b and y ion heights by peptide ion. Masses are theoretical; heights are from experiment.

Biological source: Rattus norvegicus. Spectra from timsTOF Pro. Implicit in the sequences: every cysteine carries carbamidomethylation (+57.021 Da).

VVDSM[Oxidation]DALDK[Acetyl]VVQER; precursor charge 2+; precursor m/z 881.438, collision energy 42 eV
304.1616 2317 <y2> | 314.1711 2366 <b3> | 401.2031 1158 <b4> | 432.2201 10000 <y3> | 531.2885 8892 <y4> | 548.2385 2137 <b5> | 630.3569 9526 <y5> | 663.2654 3735 <b6> |
734.3026 4177 <b7> | 800.4625 5825 <y6> | 847.3866 3279 <b8> | 915.4894 6328 <y7> | 962.4135 1354 <b9> | 1028.5735 4666 <y8> | 1099.6106 3149 <y9> | 1132.5190 2805 <b10> |
1214.6376 2773 <y10> | 1231.5875 2202 <b11> | 1330.6559 147 <b12> | 1361.6730 1779 <y11> | 1448.7050 440 <y12> | 1458.7145 359 <b13> | 1563.7319 1142 <y13> | 1587.7571 294 <b14>

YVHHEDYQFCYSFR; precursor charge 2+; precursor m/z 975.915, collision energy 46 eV
400.1979 8779 <b3> | 537.2568 3293 <b4> | 666.2994 2805 <b5> | 781.3264 10000 <b6> | 1007.4404 5854 <y7>

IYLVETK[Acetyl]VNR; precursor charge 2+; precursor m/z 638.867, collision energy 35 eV
277.1547 2864 <b2> | 289.1619 1722 <y2> | 388.2303 559 <y3> | 390.2387 2080 <b3> | 489.3072 526 <b4> | 558.3358 2047 <y4> | 618.3497 716 <b5> | 659.3835 2898 <y5> |
719.3974 481 <b6> | 788.4261 10000 <y6> | 887.4945 7471 <y7> | 889.5029 806 <b7> | 988.5714 626 <b8> | 1000.5786 3826 <y8> | 1102.6143 459 <b9> | 1163.6418 884 <y9>

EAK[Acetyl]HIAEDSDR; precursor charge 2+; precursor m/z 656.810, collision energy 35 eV
290.1459 2006 <y2> | 371.1925 1901 <b3> | 377.1779 5078 <y3> | 492.2049 2031 <y4> | 508.2514 4895 <b4> | 621.2474 1953 <y5> | 621.3355 3672 <b5> | 692.2845 9087 <y6> |
692.3726 1276 <b6> | 805.3687 10000 <y7> | 821.4152 1510 <b7> | 936.4421 1537 <b8> | 942.4276 3645 <y8> | 1023.4742 599 <b9> | 1112.5331 1588 <y9> | 1138.5011 1875 <b10>

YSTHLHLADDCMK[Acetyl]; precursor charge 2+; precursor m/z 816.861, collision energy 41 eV
320.1638 7095 <y2> | 480.1945 6021 <y3> | 489.2092 5269 <b4> | 595.2214 10000 <y4> | 602.2933 7202 <b5> | 710.2484 4087 <y5> | 739.3522 4409 <b6> | 781.2855 2151 <y6> |
852.4363 7959 <b7> | 894.3696 6558 <y7> | 923.4734 6558 <b8> | 1144.5126 5913 <y9> | 1153.5272 6450 <b10> | 1313.5579 6558 <b11> | 1444.5984 5698 <b12>

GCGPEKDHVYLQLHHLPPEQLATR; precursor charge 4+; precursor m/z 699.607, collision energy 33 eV
218.0594 3804 <b2> | 347.2037 2310 <y3> | 407.7245 2649 <y7++> | 441.1822 4055 <b8++> | 456.2509 10000 <y8++> | 460.2878 1212 <y4> | 490.7164 2900 <b9++> | 501.1762 930 <b5> |
512.7929 1719 <y9++> | 572.2480 2507 <b10++> | 581.3224 2338 <y10++> | 588.3464 4226 <y5> | 628.7900 2366 <b11++> | 629.2712 930 <b6> | 649.8518 1295 <y11++> | 692.8193 1775 <b12++> |
717.3890 2732 <y6> | 744.2981 676 <b7> | 749.3614 3352 <b13++> | 770.4232 6367 <y13++> | 814.4418 2113 <y7> | 817.8908 5635 <b14++> | 826.9652 1353 <y14++> | 881.3571 2197 <b8> |
886.4203 3098 <b15++> | 908.4968 2649 <y15++> | 911.4945 9043 <y8> | 942.9623 8477 <b16++> | 958.0311 986 <y16++> | 980.4254 1042 <b9> | 1024.5786 3494 <y9> | 1026.5605 1071 <y17++> |
1104.5364 704 <b19++> | 1143.4888 1071 <b10> | 1256.5729 507 <b11> | 1384.6315 535 <b12> | 1497.7155 1521 <b13>

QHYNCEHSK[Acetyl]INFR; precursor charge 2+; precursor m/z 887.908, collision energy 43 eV
266.1248 10000 <b2> | 429.1881 3589 <b3> | 436.2303 4871 <y3> | 543.2310 7778 <b4> | 549.3143 4614 <y4> | 703.2617 5728 <b5> | 719.4199 2734 <y5> | 806.4519 3931 <y6> |
832.3043 7520 <b6> | 943.5108 6665 <y7> | 969.3632 4614 <b7> | 1056.3953 5127 <b8> | 1072.5535 4358 <y8> | 1232.5841 2991 <y9> | 1346.6270 4443 <y10> | 1509.6903 1538 <y11> |
1600.6962 1709 <b12>

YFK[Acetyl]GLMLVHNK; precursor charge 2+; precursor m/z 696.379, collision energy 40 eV
261.1557 4783 <y2> | 311.1390 3696 <b2> | 398.2146 7969 <y3> | 481.2445 4709 <b3> | 497.2831 7393 <y4> | 538.2660 7173 <b4> | 610.3671 7100 <y5> | 651.3501 4783 <b5> |
741.4076 9277 <y6> | 854.4917 7393 <y7> | 895.4746 3984 <b7> | 911.5131 10000 <y8> | 1081.6187 4492 <y9> | 1228.6871 4421 <y10>

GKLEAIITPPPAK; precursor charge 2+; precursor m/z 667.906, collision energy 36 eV
299.2078 3164 <b3> | 315.2027 5508 <y3> | 412.2554 4114 <y4> | 428.2504 4368 <b4> | 499.2875 4873 <b5> | 509.3082 10000 <y5> | 610.3559 7974 <y6> | 612.3715 5947 <b6> |
723.4399 6772 <y7> | 725.4556 4746 <b7> | 826.5033 1393 <b8> | 836.5240 2532 <y8> | 907.5612 2279 <y9> | 923.5560 6011 <b9> | 1036.6038 633 <y10> | 1149.6877 3481 <y11>

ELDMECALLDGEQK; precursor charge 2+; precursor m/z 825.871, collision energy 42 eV
243.1339 3181 <b2> | 358.1609 3523 <b3> | 404.2140 3921 <y3> | 461.2354 6079 <y4> | 489.2014 3579 <b4> | 576.2624 5454 <y5> | 618.2440 3181 <b5> | 689.3464 6479 <y6> |
778.2746 4546 <b6> | 802.4305 10000 <y7> | 849.3117 4092 <b7> | 873.4677 4033 <y8> | 962.3958 1307 <b8> | 1033.4983 3635 <y9> | 1075.4799 2329 <b9> | 1162.5409 2216 <y10> |
1293.5813 1080 <y11> | 1408.6083 1704 <y12>

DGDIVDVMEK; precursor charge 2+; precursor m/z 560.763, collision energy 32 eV
288.0826 9160 <b3> | 401.1667 2527 <b4> | 506.2643 4316 <y4> | 621.2913 10000 <y5> | 720.3597 8423 <y6> | 833.4437 2947 <y7> | 948.4706 2421 <y8> | 1005.4921 2000 <y9>

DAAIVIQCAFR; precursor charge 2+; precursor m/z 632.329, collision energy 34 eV
258.1085 6104 <b3> | 371.1925 809 <b4> | 470.2609 10000 <b5> | 553.2551 5293 <y4> | 681.3137 3823 <y5> | 794.3978 6689 <y6> | 871.4342 2206 <b8> | 893.4662 9634 <y7> |
1006.5502 809 <y8>

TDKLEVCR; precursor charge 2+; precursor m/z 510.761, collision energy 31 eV
335.1496 2771 <y2> | 345.1768 1685 <b3> | 434.2180 5518 <y3> | 458.2609 1467 <b4> | 563.2606 5518 <y4> | 587.3035 3015 <b5> | 676.3447 10000 <y5> | 686.3719 1522 <b6> |
804.4396 1848 <y6> | 846.4026 2744 <b7> | 919.4666 1576 <y7>

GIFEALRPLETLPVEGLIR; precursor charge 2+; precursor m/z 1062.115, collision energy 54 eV
447.2238 10000 <b4> | 458.3085 9844 <y4> | 518.2609 7690 <b5> | 783.4723 4460 <y7> | 787.4461 8154 <b7> | 997.6041 7847 <y9> | 1336.7834 1692 <y12>